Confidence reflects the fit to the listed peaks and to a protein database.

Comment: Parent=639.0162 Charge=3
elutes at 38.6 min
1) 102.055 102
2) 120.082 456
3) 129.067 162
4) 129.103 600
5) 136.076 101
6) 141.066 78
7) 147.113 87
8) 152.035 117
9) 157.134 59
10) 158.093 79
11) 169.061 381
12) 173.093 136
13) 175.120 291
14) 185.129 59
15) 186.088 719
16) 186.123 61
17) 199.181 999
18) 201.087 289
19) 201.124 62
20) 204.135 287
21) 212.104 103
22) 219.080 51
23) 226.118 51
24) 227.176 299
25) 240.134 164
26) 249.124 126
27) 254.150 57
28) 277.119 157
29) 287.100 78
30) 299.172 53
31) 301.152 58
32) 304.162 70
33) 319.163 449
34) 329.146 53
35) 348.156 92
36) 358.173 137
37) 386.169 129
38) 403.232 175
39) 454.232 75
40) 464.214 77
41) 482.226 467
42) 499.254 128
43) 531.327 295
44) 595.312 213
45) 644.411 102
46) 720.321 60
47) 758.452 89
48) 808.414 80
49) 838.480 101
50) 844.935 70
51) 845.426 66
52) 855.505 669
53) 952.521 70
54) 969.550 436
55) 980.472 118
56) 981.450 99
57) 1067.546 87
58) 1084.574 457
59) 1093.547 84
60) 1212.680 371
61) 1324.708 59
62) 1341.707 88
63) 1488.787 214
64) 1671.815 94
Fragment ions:
175.120: y1 +R
304.162: y2 +E
403.232: y3 +V
531.327: y4 +K
644.411: y5 +I
758.452: y6 +N
855.505: y7 +P
969.550: y8 +N
1084.574: y9 +D
1212.680: y10 +K
1341.707: y11 +E
1488.787: y12 +F
844.935: y14 2+ +AE
227.176: b2 +LI
158.093: y1-NH3
838.480: y7-NH3
952.521: y8-NH3
1067.546: y9-NH3
199.181: a2
157.134: int IA-CO
173.093: int AE-CO
185.129: int IA
201.087: int AE
212.104: int NP
249.124: int EF-CO
277.119: int EF
348.156: int AEF
358.173: int KDN
102.055: immonium E
120.082: immonium F
Putative IDs: {"LIAEFEKDNPNIKVER": 0.99}
Modified residues: none
Chemical formula: C85H139N23O27
Monoisotopic mass: 1914.0211 Da
Backbone bonds with an ion: 13 of 15
From protein: ABC transporter substrate-binding protein (HMPREF9195_00521, A0AA87NSU5)
Residues: 50-65
Observed mass: 1914.027 Da
Residues the ladder does not order: A3-E4

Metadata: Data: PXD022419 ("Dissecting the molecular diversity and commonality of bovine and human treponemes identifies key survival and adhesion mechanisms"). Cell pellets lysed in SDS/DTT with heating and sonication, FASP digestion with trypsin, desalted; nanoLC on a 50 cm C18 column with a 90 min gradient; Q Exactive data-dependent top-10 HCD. Sample details: material: cell pellet. Cleaved with trypsin. Spectrometer: Q Exactive.